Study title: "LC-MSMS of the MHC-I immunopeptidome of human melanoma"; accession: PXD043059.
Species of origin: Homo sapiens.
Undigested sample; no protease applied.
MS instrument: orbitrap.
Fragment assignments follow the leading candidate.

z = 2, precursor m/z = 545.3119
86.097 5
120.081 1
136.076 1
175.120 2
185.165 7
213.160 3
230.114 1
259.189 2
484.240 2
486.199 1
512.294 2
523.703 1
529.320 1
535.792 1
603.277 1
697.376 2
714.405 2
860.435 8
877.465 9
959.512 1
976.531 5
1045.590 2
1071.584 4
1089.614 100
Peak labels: 175.120 [y1], 529.320 [y4], 714.405 [y6], 877.465 [y7], 976.531 [y8], 213.160 [b2], 512.294 [y4-NH3], 697.376 [y6-NH3], 860.435 [y7-NH3], 959.512 [y8-NH3], 185.165 [a2], 1089.614 [prec], 86.097 [immonium L/I], 136.076 [immonium Y]
Match: IVYGQPRTR
Posterior probability: 0.99
Alternative assignments: none found
Modifications: none; Chemical formula: C48H80N16O13; Calculated monoisotopic mass: 1088.6091 Da; Precursor error: +0.2 ppm; Explained intensity: 90%; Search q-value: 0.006; From protein: Serine palmitoyltransferase 2 (SPTLC2, O15270)